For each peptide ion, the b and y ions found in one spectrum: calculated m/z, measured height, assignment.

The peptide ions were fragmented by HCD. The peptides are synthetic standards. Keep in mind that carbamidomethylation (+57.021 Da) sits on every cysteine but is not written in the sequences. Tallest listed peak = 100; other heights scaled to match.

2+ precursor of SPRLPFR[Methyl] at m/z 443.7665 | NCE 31
185.092:13 <b2+>
189.135:100 <y1+>
227.642:2 <b4++>
276.169:10 <b5++>
336.203:8 <y2+>
341.193:23 <b3+>
351.724:22 <y5++>
400.250:32 <y6++>
433.256:93 <y3+>
454.277:29 <b4+>
546.340:74 <y4+>
551.330:4 <b5+>
698.398:58 <b6+>

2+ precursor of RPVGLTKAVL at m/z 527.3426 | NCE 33
132.102:4 <y1+>
231.170:18 <y2+>
254.161:2 <b2+>
353.230:4 <b3+>
376.742:12 <b7++>
410.251:2 <b4+>
412.261:100 <b8++>
430.302:3 <y4+>
461.795:53 <b9++>
523.335:18 <b5+>
531.350:1 <y5+>
624.383:44 <b6+>
752.478:40 <b7+>
823.515:31 <b8+>
922.583:2 <b9+>

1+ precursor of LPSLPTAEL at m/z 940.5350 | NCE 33
132.102:1 <y1+>
211.144:18 <b2+>
261.145:6 <y2+>
298.176:67 <b3+>
332.182:8 <y3+>
411.260:17 <b4+>
433.229:6 <y4+>
508.313:2 <b5+>
530.282:100 <y5+>
609.361:4 <b6+>
643.366:9 <y6+>
680.398:3 <b7+>
809.440:5 <b8+>
827.451:7 <y8+>

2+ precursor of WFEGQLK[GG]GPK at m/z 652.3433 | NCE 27
147.113:9 <y1+>
244.166:4 <y2+>
301.187:21 <y3+>
334.155:19 <b2+>
463.198:7 <b3+>
485.769:6 <y8++>
543.325:9 <y4+>
559.304:12 <y9++>
656.409:10 <y5+>
784.468:5 <y6+>
841.489:46 <y7+>
970.532:100 <y8+>
1003.500:7 <b7+>
1117.600:28 <y9+>

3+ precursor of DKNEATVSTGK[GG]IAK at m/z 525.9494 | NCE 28
147.113:11 <y1+>
218.150:11 <y2+>
244.129:4 <b2+>
279.630:3 <b5++>
287.190:2 <y4++>
315.700:3 <y5++>
330.153:11 <b6++>
331.234:9 <y3+>
358.172:2 <b3+>
366.224:14 <y6++>
379.688:4 <b7++>
409.740:30 <y7++>
423.204:9 <b8++>
459.274:7 <y8++>
487.215:9 <b4+>
509.798:2 <y9++>
558.252:19 <b5+>
573.372:10 <y4+>
609.838:1 <y11++>
630.393:64 <y5+>
659.299:64 <b6+>
666.859:3 <y12++>
679.849:2 <b12++>
715.368:2 <b13++>
731.441:50 <y6+>
758.368:24 <b7+>
818.473:100 <y7+>
845.400:5 <b8+>
917.541:12 <y8+>
1018.589:3 <y9+>

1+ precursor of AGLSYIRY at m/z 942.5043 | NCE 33
242.150:26 <b3+>
329.182:53 <b4+>
338.182:34 <y2+>
451.266:24 <y3+>
492.245:81 <b5+>
605.329:18 <b6+>
614.330:10 <y4+>
701.362:13 <y5+>
761.430:100 <b7+>